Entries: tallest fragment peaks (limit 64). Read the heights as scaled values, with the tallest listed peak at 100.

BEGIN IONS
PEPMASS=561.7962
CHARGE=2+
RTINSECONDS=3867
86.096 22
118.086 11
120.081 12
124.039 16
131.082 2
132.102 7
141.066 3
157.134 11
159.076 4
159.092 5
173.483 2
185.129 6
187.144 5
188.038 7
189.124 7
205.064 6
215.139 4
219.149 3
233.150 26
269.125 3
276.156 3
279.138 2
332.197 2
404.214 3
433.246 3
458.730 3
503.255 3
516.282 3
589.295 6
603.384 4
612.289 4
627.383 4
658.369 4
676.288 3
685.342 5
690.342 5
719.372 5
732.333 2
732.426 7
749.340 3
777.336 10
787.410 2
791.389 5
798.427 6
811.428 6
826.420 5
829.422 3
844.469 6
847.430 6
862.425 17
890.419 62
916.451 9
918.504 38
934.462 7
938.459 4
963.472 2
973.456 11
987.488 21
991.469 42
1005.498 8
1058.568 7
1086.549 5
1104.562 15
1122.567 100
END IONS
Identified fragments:
immonium L/I 86.096
b11-H2O 987.488
immonium F 120.081
y1 118.086
a2 157.134
b10-H2O 916.451
b11 1005.498
b10 934.462
y2 189.124
b2 185.129
b9 847.430
y7 589.295
y8 690.342
y9 791.389
b7 719.372
y10 938.459
b5-H2O 516.282
y3 276.156
b4 433.246
y5 404.214
b9-H2O 829.422
b3 332.197
Peptide call: AIFTTGQGASAV (prob. 99%)
Mods: none
Chemical formula: C49H79N13O17
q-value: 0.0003
Protein: DNA replication licensing factor MCM2 (MCM2, P49736)
Precursor neutral mass: 1121.578 Da
Apparently also in the isolation window: GM[Oxidation]WERTLTI, charge 2, m/z 561.79; its peaks: y1 132.102, b2 205.064, y2 233.150, y5 603.384, b5 676.288, y6 732.426, b6 777.336, b7 890.419, y7 918.504, b8 991.469

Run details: Organism: Homo sapiens. Sample details: run type: fraction series; strain: SK-N-MC expressing HLA-A*02:01; material: cells; health: Ewing sarcoma; treatment: untreated; extract: HLA class I peptides (bb7.2 immunoprecipitation); fraction: 7. Enzyme field: none; sample not digested. The measurements were made on Orbitrap Fusion.